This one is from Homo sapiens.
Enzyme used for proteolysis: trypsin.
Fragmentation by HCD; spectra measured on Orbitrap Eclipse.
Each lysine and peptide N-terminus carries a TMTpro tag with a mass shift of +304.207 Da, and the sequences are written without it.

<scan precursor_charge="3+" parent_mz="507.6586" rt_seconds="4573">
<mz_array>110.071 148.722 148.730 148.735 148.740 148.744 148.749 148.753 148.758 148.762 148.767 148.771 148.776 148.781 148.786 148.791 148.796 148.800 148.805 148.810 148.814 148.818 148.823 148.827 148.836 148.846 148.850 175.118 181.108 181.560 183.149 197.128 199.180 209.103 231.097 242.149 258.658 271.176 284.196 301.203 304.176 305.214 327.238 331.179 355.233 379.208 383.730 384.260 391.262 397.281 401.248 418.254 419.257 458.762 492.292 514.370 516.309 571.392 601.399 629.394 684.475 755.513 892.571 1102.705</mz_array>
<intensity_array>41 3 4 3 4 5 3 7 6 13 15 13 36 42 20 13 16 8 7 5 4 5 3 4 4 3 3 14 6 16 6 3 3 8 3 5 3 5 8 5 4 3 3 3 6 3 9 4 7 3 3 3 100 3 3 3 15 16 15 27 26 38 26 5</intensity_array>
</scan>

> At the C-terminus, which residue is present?
Arginine, i.e. R.

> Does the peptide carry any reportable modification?
None to report.

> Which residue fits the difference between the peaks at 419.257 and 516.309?
Gap 97.052: proline (P), residue mass 97.053.

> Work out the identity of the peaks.
| m/z | ion |
|---|---|
| 110.071 | imm(H) |
| 175.118 | y(1) |
| 181.108 | int(HA-CO) |
| 209.103 | int(HA) |
| 242.149 | int(AIG) |
| 271.176 | y(2)-NH3 |
| 284.196 | int(IGL) |
| 305.214 | intact tag |
| 355.233 | int(AIGL) |
| 379.208 | int(HAIG) |
| 383.730 | b(4)++ |
| 384.260 | y(3)-NH3 |
| 391.262 | a(1) |
| 397.281 | int(IGLL) |
| 419.257 | b(1) |
| 514.370 | y(4) |
| 516.309 | b(2) |
| 571.392 | y(5) |
| 601.399 | a(3) |
| 629.394 | b(3) |
| 684.475 | y(6) |
| 755.513 | y(7) |
| 892.571 | y(8) |
| 1102.705 | y(10) |

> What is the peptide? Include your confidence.
NPIHAIGLLIR [firm, 99%]

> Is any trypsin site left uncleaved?
None were missed.

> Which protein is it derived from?
Nuclear pore complex protein Nup160 (NUP160, Q12769), residues 667 to 677.